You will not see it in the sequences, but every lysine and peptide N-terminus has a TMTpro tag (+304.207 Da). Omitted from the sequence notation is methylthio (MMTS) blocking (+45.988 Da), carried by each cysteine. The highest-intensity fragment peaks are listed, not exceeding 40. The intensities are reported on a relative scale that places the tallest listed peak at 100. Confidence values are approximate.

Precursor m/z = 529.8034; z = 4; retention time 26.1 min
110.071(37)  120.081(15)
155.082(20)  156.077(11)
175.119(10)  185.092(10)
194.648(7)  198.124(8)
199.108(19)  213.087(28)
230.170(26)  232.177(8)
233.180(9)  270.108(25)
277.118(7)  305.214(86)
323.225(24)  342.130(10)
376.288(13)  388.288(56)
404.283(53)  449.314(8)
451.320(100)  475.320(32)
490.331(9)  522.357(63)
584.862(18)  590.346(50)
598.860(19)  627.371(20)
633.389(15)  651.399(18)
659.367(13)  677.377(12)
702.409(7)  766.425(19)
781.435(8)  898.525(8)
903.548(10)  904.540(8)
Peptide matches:
1. VADSSKGPDEAK - 99%
Modified residues: only the fixed ones; Elemental formula: C73[13C]21H157N17[15N]6O30; Theoretical neutral mass: 2115.1993 Da; Error: -7.0 ppm; Matched intensity: 68%; Backbone bonds with an ion: 10 of 11; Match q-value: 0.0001; Species: Homo sapiens; Residues the ladder does not order: S5-K6
Ion assignments: 451.32 = y1 | 522.36 = y2 | 651.40 = y3 | 766.43 = y4 | 404.28 = b1 | 475.32 = b2 | 590.35 = b3 | 677.38 = b4 | 598.86 = b6++ | 627.37 = b7++ | 633.39 = y3-H2O | 659.37 = b4-H2O | 376.29 = a1 | 155.08 = int. GP | 185.09 = int. PD-CO | 213.09 = int. PD | 270.11 = int. GPD | 342.13 = int. PDE | 490.33 = int. KG | 702.41 = int. KGPD | 305.21 = cleaved tag

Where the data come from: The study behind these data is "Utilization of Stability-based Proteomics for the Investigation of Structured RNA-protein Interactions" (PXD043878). The sample comes from Homo sapiens. Sample details: strain: LNCaP; material: nuclear lysate. The digest was prepared with trypsin. The instrument was Orbitrap Exploris 480, and the fragmentation method was HCD.